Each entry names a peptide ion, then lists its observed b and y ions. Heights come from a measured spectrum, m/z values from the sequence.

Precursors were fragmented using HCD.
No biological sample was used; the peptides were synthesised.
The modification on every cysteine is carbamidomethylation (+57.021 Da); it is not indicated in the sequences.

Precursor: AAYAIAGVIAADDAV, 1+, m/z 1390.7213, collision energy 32
306.145: 659 = b3
377.182: 999 = b4
490.266: 550 = b5
561.303: 295 = b6
618.325: 722 = b7
717.393: 561 = b8
830.477: 168 = b9

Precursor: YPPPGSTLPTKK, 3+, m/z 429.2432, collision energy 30
147.113: 129 = y1
237.158: 270 = y4^2
261.123: 226 = b2
275.208: 163 = y2
358.176: 41 = b3
376.255: 100 = y3
455.229: 7 = b4
464.777: 327 = y9^2
473.308: 999 = y4
512.250: 44 = b5
513.303: 855 = y10^2
561.830: 131 = y11^2
586.392: 71 = y5
599.282: 31 = b6
687.440: 31 = y6
700.330: 139 = b7
774.472: 26 = y7
813.414: 9 = b8
831.493: 95 = y8
928.546: 215 = y9
1025.599: 10 = y10

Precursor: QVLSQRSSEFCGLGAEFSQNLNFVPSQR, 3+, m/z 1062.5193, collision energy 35
175.119: 172 = y1
228.134: 144 = b2
303.178: 28 = y2
341.218: 25 = b3
390.210: 33 = y3
487.262: 999 = y4
586.331: 161 = y5
690.322: 13 = b12^2
712.410: 17 = b6
733.399: 94 = y6
799.442: 14 = b7
847.442: 142 = y7
960.526: 63 = y8
1015.517: 65 = b9
1074.569: 80 = y9
1162.585: 34 = b10
1202.628: 35 = y10
1289.660: 92 = y11
1322.616: 33 = b11
1379.637: 33 = b12
1379.654: 33 = y24^2
1436.728: 39 = y12
1549.743: 21 = b14
1565.771: 28 = y13
1636.808: 13 = y14

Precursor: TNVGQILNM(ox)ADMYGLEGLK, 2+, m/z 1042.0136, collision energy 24
147.113: 90 = y1
216.098: 432 = b2
260.197: 53 = y2
315.166: 248 = b3
317.218: 336 = y3
372.188: 112 = b4
446.261: 251 = y4
500.246: 360 = b5
559.345: 79 = y5
613.330: 574 = b6
616.366: 443 = y6
726.414: 265 = b7
735.852: 62 = y13^2
779.430: 272 = y7
792.394: 70 = y14^2
840.457: 66 = b8
856.423: 117 = y15^2
884.934: 270 = y16^2
910.470: 241 = y8
934.468: 383 = y17^2
987.493: 111 = b9
991.490: 27 = y18^2
1025.497: 371 = y9
1058.530: 68 = b10
1096.534: 423 = y10
1173.557: 63 = b11
1243.570: 321 = y11
1304.597: 50 = b12
1357.613: 999 = y12
1467.661: 84 = b13
1470.697: 987 = y13
1524.682: 17 = b14
1583.781: 395 = y14
1637.766: 30 = b15
1711.839: 45 = y15
1766.809: 42 = b16
1768.861: 194 = y16

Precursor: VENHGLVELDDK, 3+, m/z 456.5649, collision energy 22
147.113: 178 = y1
229.118: 222 = b2
262.140: 287 = y2
269.124: 83 = b5^2
325.666: 66 = b6^2
343.161: 97 = b3
359.685: 203 = y6^2
375.201: 122 = b7^2
377.167: 168 = y3
439.722: 209 = b8^2
490.251: 318 = y4
513.267: 83 = y9^2
553.777: 165 = b10^2
570.288: 542 = y10^2
619.293: 520 = y5
634.810: 999 = y11^2
650.326: 385 = b6
718.362: 201 = y6
749.394: 115 = b7

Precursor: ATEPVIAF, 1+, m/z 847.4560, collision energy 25
166.086: 29 = y1
173.092: 33 = b2
237.123: 18 = y2
302.135: 103 = b3
350.207: 114 = y3
399.187: 128 = b4
498.256: 616 = b5
546.329: 999 = y5
611.340: 800 = b6
675.371: 65 = y6
682.377: 510 = b7

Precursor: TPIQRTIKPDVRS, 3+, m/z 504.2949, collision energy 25
106.050: 15 = y1
199.108: 119 = b2
287.153: 324 = y5^2
298.679: 11 = b5^2
312.192: 40 = b3
349.203: 68 = b6^2
351.201: 132 = y6^2
361.219: 999 = y3
405.745: 87 = b7^2
440.250: 11 = b4
458.267: 15 = y8^2
469.793: 615 = b8^2
518.319: 31 = b9^2
536.317: 55 = y9^2
573.299: 723 = y5
575.833: 998 = b10^2
596.352: 22 = b5
600.346: 222 = y10^2
625.367: 10 = b11^2
656.888: 396 = y11^2
697.399: 30 = b6
701.394: 107 = y6
705.415: 179 = y12^2
810.483: 148 = b7
814.478: 8 = y7
938.578: 67 = b8

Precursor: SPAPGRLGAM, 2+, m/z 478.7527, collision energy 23
150.058: 43 = y1
185.092: 298 = b2
221.095: 13 = y2
256.129: 488 = b3
351.192: 246 = y7^2
353.182: 17 = b4
368.709: 9 = b8^2
386.710: 310 = y8^2
404.227: 49 = b9^2
435.237: 246 = y9^2
566.305: 13 = b6
604.324: 57 = y6
701.376: 999 = y7
736.410: 12 = b8
772.413: 315 = y8
807.447: 32 = b9

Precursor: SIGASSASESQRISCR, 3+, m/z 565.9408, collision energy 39
175.119: 105 = y1
201.123: 123 = b2
258.145: 100 = b3
268.136: 6 = y4^2
329.182: 7 = b4
335.150: 16 = y2
346.187: 7 = y5^2
410.216: 11 = y6^2
422.182: 61 = y3
453.732: 101 = y7^2
518.254: 24 = y8^2
535.266: 52 = y4
561.770: 64 = y9^2
597.288: 75 = y10^2
640.804: 115 = y11^2
684.320: 285 = y12^2
719.839: 93 = y13^2
748.350: 999 = y14^2
1035.500: 4 = y8
1122.532: 5 = y9
1161.549: 6 = b12

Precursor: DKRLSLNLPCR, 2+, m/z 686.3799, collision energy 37
175.119: 146 = y1
244.129: 17 = b2
335.150: 12 = y2
357.219: 5 = b6^2
400.230: 46 = b3
414.240: 7 = b7^2
432.202: 112 = y3
470.782: 11 = b8^2
513.314: 10 = b4
519.309: 8 = b9^2
545.286: 42 = y4
564.819: 69 = y9^2
600.346: 6 = b5
628.866: 999 = y10^2
659.329: 61 = y5
713.430: 20 = b6
772.413: 59 = y6
827.473: 77 = b7
859.445: 166 = y7
940.557: 60 = b8
972.530: 202 = y8
1197.641: 6 = b10

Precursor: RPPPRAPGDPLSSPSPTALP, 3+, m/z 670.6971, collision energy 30
116.071: 565 = y1
229.155: 175 = y2
254.161: 37 = b2
472.757: 610 = b9^2
521.283: 68 = b10^2
577.825: 101 = b11^2
621.341: 122 = b12^2
664.857: 496 = b13^2
756.900: 999 = b15^2
805.426: 35 = b16^2
855.950: 208 = b17^2
891.468: 716 = b18^2
944.506: 347 = b9
948.010: 238 = b19^2